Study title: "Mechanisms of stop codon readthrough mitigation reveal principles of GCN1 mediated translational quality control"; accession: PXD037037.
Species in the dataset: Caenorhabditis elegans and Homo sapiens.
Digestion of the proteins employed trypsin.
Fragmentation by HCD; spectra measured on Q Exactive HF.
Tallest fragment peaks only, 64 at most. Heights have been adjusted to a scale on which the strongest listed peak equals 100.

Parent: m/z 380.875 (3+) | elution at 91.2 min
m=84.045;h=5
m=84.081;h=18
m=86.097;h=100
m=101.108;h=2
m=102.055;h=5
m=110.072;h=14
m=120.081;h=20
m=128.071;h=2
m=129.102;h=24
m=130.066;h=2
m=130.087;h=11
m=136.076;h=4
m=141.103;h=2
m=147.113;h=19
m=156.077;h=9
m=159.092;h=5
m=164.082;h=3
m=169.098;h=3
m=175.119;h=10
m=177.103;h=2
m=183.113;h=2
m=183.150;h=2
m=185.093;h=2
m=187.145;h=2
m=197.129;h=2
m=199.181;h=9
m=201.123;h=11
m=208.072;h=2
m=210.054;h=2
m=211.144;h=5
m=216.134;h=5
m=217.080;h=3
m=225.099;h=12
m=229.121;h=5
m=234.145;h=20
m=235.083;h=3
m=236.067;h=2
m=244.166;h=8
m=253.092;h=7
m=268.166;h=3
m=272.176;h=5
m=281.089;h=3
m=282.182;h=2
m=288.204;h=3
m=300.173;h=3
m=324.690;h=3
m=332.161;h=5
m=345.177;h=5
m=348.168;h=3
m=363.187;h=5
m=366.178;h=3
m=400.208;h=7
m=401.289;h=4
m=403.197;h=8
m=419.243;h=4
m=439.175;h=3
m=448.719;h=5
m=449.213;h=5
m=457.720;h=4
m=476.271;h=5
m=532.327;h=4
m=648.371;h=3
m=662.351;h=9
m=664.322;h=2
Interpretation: LLN[Deamidated]HWLESK (prob. 99%)
Molecular formula: C53H81N13O15
Monoisotopic mass: 1139.5975 Da
Bond coverage: 7 of 8
Observed mass: 1139.603 Da
Annotated peaks:
E-H2O immonium 84.05
K-NH3 immonium 84.08
L/I immonium 86.10
K immonium 101.11
E immonium 102.06
H immonium 110.07
y1-H2O 129.10
y1-NH3 130.09
y1 147.11
W immonium 159.09
a2 199.18
y2-H2O 216.13
int(ES) 217.08
int(N[Deamidated]H-CO) 225.10
y2 234.15
int(N[Deamidated]H) 253.09
int(WL-CO) 272.18
int(WL) 300.17
y3-H2O 345.18
y3 363.19
int(LN[Deamidated]H) 366.18
y6 2+ 400.21
int(N[Deamidated]HW) 439.18
y7-H2O 2+ 448.72
y7-NH3 2+ 449.21
y7 2+ 457.72
y4 476.27
y5 662.35